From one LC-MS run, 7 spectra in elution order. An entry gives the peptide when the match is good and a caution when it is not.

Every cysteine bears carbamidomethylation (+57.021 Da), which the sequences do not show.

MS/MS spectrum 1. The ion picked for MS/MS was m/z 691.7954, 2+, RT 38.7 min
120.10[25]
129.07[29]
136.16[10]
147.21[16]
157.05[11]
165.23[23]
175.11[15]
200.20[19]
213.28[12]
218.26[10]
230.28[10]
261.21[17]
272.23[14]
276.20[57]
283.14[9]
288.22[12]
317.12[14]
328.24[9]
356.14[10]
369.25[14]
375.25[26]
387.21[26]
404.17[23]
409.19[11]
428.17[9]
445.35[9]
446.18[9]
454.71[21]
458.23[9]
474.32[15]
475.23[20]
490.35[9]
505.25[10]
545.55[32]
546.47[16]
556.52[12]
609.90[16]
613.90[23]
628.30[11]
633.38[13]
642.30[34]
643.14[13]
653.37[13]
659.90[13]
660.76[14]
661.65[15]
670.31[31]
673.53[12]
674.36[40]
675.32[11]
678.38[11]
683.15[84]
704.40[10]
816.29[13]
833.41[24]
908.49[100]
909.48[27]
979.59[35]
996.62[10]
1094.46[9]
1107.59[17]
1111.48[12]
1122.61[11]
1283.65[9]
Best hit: no reliable match
Neutral mass: 1381.576 Da

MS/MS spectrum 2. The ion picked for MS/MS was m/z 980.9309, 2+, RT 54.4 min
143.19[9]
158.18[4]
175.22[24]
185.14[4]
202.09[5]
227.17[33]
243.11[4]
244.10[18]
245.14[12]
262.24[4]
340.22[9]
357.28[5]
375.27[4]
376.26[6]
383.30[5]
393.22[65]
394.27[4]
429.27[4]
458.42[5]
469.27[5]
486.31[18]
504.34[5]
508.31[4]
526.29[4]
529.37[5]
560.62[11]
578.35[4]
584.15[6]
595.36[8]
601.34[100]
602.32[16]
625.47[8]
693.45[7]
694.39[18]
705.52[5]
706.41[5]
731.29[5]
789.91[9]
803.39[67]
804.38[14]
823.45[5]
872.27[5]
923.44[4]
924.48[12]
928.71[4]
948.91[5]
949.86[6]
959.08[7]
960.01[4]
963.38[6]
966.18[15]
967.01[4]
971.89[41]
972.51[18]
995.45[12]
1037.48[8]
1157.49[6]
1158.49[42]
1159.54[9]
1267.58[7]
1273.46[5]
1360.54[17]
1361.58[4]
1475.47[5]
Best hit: SRIEDSDYATEVSN[Deamidated]MSR - 0.99
Molecular formula: C78H125N23O34S | Neutral mass: 1959.847 Da | Order not fixed by the main ion series: S1-R2
Fragment ions: y1-NH3 = 158.18 | y1 = 175.22 | b2-NH3 = 227.17 | b2 = 244.10 | y2 = 262.24 | b3-NH3 = 340.22 | b3 = 357.28 | y3-H2O = 375.27 | y3-NH3 = 376.26 | y3 = 393.22 | y3 isotope = 394.27 | a4 = 458.42 | b4-NH3 = 469.27 | b4 = 486.31 | y4 = 508.31 | y5-NH3 = 578.35 | y5 = 595.36 | b5 = 601.34 | b5 isotope = 602.32 | y6 = 694.39 | b7 = 803.39 | b7 isotope = 804.38 | y7 = 823.45 | y8 = 924.48 | precursor-H2O++ = 971.89 | y9 = 995.45 | b9 = 1037.48 | y10 = 1158.49 | y10 isotope = 1159.54 | b11 = 1267.58 | y11 = 1273.46 | y12 = 1360.54 | y12 isotope = 1361.58

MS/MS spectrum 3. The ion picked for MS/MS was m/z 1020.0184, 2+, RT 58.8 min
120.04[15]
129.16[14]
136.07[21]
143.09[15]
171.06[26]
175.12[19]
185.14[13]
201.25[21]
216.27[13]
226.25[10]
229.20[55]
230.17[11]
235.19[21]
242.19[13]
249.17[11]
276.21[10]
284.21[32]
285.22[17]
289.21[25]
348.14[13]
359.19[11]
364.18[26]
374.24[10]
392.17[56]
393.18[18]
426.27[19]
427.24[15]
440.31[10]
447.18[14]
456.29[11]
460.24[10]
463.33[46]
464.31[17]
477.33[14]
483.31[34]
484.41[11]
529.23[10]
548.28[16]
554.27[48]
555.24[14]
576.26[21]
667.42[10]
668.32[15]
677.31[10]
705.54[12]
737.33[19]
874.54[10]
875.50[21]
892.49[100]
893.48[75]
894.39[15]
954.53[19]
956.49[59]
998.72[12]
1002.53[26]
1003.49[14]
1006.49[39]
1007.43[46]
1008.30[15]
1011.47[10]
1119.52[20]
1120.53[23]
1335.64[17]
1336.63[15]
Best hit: VEYALQSQIN[Deamidated]PQLAGHGGR - 0.70; or VEYALQSQINPQ[Deamidated]LAGHGGR - 0.15; or VEYALQSQ[Deamidated]INPQLAGHGGR - 0.10
Positional isomers that this scan does not fully resolve.
Neutral mass: 2038.022 Da
Fragment ions for the first candidate: imm(Y) = 136.07 | y1 = 175.12 | a2 = 201.25 | b2 = 229.20 | y3 = 289.21 | a3 = 364.18 | b3-H2O = 374.24 | b3 = 392.17 | b3 isotope = 393.18 | y4 = 426.27 | b4 = 463.33 | b4 isotope = 464.31 | y5 = 483.31 | y5 isotope = 484.41 | a5 = 548.28 | y6 = 554.27 | y6 isotope = 555.24 | b5 = 576.26 | y7 = 667.42 | y13++ = 668.32 | y9-NH3 = 875.50 | y9 = 892.49 | y10 = 1007.43 | y10 isotope = 1008.30 | y11 = 1120.53 | y13 = 1335.64 | y13 isotope = 1336.63

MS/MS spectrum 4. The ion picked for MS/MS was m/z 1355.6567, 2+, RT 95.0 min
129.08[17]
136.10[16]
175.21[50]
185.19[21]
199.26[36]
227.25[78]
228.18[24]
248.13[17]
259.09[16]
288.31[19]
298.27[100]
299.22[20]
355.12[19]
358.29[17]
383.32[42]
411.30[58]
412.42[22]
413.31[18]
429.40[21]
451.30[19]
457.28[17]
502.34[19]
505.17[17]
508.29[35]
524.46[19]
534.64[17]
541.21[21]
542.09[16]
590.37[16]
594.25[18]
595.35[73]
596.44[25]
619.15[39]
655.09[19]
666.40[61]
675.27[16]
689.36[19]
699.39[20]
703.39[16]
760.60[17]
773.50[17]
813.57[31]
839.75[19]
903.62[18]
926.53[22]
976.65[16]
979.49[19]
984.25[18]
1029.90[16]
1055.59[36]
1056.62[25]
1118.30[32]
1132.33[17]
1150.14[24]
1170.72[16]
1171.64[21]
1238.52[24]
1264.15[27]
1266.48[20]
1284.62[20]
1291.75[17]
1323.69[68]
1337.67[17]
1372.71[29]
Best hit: ILALIDDM[Oxidation]VEHASDDELFASGYLR as its M+1 isotope - 0.99
Molecular formula: C119H185N29O41S | Neutral mass: 2709.299 Da (M+1 peak) | Order not fixed by the main ion series: D6-A12, S13-D14
Fragment ions: imm(Y) = 136.10 | y1 = 175.21 | a2 = 199.26 | b2 = 227.25 | y2 = 288.31 | b3 = 298.27 | a4 = 383.32 | b4 = 411.30 | b4 isotope = 412.42 | y3 = 451.30 | y4 = 508.29 | b5 = 524.46 | y5 = 595.35 | y5 isotope = 596.44 | y6 = 666.40 | y7 = 813.57 | y8 = 926.53 | y9 = 1055.59 | y9 isotope = 1056.62 | y20++ = 1150.14 | y10 = 1170.72 | b12 = 1337.67 | y12 = 1372.71

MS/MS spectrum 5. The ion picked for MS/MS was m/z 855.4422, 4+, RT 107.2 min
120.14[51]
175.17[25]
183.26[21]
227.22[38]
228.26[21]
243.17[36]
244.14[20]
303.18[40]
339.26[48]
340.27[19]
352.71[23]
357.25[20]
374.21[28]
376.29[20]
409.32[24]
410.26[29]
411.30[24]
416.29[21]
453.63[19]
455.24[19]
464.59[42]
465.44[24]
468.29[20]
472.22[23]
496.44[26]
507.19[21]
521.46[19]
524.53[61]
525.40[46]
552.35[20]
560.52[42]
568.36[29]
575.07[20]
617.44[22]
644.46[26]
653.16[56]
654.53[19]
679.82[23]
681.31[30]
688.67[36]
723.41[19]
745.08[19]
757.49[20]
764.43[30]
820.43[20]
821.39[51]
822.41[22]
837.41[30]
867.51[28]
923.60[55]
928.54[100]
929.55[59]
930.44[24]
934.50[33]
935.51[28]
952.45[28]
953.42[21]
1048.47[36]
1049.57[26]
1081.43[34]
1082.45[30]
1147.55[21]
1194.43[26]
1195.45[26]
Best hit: NVHLSGGVGIGGVLEPLQAN[Deamidated]PTIIEDNCFIGAR - 0.35; or NVHLSGGVGIGGVLEPLQANPTIIEDNCFIGAR as its M+1 isotope - 0.30; or NVHLSGGVGIGGVLEPLQ[Deamidated]ANPTIIEDNCFIGAR - 0.15
Neutral mass: 3417.740 Da
Fragment ions for the first candidate: imm(F) = 120.14 | y1 = 175.17 | y3 = 303.18 | y4 = 416.29 | b11++ = 496.44 | y11++ = 654.53 | y6 = 723.41 | b8 = 764.43 | b9 = 821.39 | b9 isotope = 822.41 | y7 = 837.41 | b10 = 934.50 | y8 = 952.45 | y8 isotope = 953.42 | b12 = 1048.47 | b12 isotope = 1049.57 | y9 = 1081.43 | b13 = 1147.55 | y10 = 1194.43

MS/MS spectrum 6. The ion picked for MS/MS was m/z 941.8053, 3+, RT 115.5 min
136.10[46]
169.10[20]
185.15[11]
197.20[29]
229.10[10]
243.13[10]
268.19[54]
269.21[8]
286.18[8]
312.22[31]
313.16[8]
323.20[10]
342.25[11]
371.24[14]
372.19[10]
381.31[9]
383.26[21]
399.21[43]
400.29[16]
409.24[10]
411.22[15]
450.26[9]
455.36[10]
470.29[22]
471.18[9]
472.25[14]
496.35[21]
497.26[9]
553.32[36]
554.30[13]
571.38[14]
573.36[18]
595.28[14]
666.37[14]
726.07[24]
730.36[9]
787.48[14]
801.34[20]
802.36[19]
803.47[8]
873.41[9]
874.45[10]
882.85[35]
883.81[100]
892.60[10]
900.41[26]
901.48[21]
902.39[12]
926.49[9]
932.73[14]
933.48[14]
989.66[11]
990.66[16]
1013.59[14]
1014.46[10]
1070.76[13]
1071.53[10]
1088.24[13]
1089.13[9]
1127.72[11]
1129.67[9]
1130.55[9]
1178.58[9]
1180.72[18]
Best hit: [Delta:H(2)C(2)]-LGAMATINQVIDQETAQLVAEEMGHK - 0.40
Neutral mass: 2822.394 Da
Fragment ions: a2 = 169.10 | b2 = 197.20 | b3 = 268.19 | y3-H2O = 323.20 | a4 = 371.24 | b4 = 399.21 | b4 isotope = 400.29 | b5 = 470.29 | b5 isotope = 471.18 | y4 = 472.25 | b6-H2O = 553.32 | b6-H2O isotope = 554.30 | b6 or y10++ = 571.38 | b7-H2O = 666.37 | y6 = 730.36 | y7 = 801.34 | y8 = 900.41 | b9 = 926.49 | y9 or y18++ = 1013.59 | y19++ = 1070.76

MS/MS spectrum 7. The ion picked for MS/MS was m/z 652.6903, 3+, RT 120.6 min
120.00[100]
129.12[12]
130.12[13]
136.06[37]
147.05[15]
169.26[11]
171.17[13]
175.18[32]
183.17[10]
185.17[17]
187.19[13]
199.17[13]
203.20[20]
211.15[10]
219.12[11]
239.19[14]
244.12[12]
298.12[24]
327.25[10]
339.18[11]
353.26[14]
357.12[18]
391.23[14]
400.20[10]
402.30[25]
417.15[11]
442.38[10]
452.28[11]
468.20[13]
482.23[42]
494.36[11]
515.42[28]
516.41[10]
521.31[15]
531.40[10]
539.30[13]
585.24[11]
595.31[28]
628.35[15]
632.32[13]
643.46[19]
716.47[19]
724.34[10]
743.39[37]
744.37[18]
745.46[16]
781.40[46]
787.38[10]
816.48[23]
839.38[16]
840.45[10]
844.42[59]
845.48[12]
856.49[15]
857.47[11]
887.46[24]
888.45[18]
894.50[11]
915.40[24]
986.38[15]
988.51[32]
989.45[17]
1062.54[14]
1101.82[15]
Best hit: [Delta:H(2)C(2)]-IVNELEGIFAGAGWNVIK - 0.90
Neutral mass: 1955.049 Da | Order not fixed by the main ion series: I1-V2, G13-I17
Fragment ions: imm(F) = 120.00 | y1-H2O = 129.12 | y1 = 147.05 | a2 = 211.15 | b2 = 239.19 | b3 = 353.26 | b4 = 482.23 | b9++ = 521.31 | b11++ = 585.24 | b5 = 595.31 | y6 = 716.47 | b6 = 724.34 | b7 = 781.40 | y7 = 787.38 | y8 = 844.42 | y8 isotope = 845.48 | b8 = 894.50 | y9 = 915.40 | y10 = 1062.54

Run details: Experimental condition: organism: Salmonella enterica serovar Typhimurium; material: cells; medium: M9CA medium with glucose. Protease for the digest: trypsin. For these measurements the instrument was Orbitrap Fusion Lumos. MS2 resolution: low (0.5 m/z tolerance).